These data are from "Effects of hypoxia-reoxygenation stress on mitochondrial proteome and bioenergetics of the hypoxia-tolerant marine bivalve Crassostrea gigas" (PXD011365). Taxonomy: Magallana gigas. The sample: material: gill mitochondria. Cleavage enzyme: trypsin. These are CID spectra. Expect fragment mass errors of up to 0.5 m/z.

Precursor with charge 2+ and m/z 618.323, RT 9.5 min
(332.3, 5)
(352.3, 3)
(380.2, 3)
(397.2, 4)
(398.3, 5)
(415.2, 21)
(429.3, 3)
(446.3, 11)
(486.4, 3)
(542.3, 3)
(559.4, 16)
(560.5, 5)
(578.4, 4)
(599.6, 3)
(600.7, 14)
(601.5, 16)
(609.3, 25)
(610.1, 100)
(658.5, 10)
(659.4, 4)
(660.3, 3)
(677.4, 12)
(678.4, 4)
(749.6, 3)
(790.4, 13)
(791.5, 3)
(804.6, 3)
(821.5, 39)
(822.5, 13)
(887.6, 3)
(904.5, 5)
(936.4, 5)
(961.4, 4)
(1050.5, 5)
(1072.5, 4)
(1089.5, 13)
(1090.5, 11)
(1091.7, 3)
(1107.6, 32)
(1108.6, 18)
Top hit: KGNDYVLNGQK, probability 0.99
PTMs: none | Theoretical neutral mass: 1234.6306 Da | Bond coverage: 10 of 10 | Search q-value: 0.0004 | Source protein: Medium-chain specific acyl-CoA dehydrogenase, mitochondrial (A0A8W8KTG8) | Measured neutral mass: 1234.631 Da | Order taken from the database: none
Fragment matches: y7 at 821.5, y10 at 1107.6, parent-H2O²⁺ at 609.3, b4 at 415.2, y10 M+1 at 1108.6, y5 at 559.4, b7 at 790.4, y7 M+1 at 822.5, b10 at 1089.5, b6 at 677.4, y4 at 446.3, y6 at 658.5, b8 at 904.5, y9 at 1050.5, y3 at 332.3, y8 at 936.4, b4-NH3 at 398.3, y5 M+1 at 560.5, b5 at 578.4, b10-NH3 at 1072.5, b4-H2O at 397.2, b6 M+1 at 678.4, b9 at 961.4, y4-NH3 at 429.3, b7 M+1 at 791.5, y5-NH3 at 542.3, b8-NH3 at 887.6